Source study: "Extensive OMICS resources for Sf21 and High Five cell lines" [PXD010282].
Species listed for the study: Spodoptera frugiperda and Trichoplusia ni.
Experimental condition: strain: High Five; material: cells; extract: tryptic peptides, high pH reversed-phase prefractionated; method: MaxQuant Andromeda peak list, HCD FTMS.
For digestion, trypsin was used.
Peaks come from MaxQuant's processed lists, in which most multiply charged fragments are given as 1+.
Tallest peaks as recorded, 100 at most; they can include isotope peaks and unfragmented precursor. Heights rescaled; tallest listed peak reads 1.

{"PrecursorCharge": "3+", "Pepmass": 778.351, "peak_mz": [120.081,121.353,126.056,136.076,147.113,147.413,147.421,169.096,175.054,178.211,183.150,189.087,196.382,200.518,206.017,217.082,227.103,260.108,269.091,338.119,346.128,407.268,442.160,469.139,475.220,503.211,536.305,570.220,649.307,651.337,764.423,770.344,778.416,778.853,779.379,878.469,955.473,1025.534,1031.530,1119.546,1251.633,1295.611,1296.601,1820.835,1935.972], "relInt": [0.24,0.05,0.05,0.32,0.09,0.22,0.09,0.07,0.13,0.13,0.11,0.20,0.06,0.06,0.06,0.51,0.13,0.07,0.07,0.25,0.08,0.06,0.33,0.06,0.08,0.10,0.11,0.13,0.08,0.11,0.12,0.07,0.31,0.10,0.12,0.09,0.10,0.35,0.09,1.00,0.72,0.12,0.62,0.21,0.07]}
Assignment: SEEPAPNNDQPEFNLDEFLK
Est. probability: 0.90
Modified residues: none
Formula: C102H149N25O38
Calculated mass: 2332.0495 Da
Explained intensity: 33%
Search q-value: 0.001
Taxon: Trichoplusia ni
Ion assignments: {"147.113": "y(1)", "407.268": "y(3)", "536.305": "y(4)", "651.337": "y(5)", "764.423": "y(6)", "878.469": "y(7)", "1025.534": "y(8)", "1251.633": "y(10)", "217.082": "b(2)", "346.128": "b(3)", "189.087": "a(2)", "120.081": "imm. F"}